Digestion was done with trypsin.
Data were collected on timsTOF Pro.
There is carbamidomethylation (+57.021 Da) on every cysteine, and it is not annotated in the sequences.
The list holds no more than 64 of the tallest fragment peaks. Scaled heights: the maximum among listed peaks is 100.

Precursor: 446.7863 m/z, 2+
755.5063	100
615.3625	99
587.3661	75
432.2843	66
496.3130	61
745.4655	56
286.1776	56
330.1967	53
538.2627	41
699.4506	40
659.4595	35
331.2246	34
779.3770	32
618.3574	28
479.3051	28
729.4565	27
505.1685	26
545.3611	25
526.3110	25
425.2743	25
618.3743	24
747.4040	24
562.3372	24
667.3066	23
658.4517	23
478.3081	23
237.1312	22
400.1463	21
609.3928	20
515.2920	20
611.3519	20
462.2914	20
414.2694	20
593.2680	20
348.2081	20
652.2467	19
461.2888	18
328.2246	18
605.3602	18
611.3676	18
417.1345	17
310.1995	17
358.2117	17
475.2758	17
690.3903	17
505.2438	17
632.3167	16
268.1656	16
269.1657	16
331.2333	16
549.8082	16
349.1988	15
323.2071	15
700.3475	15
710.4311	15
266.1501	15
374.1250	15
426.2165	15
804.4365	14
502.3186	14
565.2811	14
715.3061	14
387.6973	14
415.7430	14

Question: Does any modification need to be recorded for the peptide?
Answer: No.

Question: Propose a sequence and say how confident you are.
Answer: {"HPIITALK": "very likely, 95%"}

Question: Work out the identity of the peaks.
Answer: y(3) = 331.2333, y(4) = 432.2843, y(5) = 545.3611, y(6) = 658.4517, y(7) = 755.5063, b(3) = 348.2081, b(4) = 461.2888, b(5) = 562.3372, y(4)-18 = 414.2694, b(3)-18 = 330.1967, b(6)-18 = 615.3625, ITA-18 internal = 268.1656, ITA internal = 286.1776, IIT internal = 328.2246, PIIT internal = 425.2743, PIITA internal = 496.3130

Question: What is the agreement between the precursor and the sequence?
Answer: m/z (calc) = 446.7844; error = +4.3 ppm.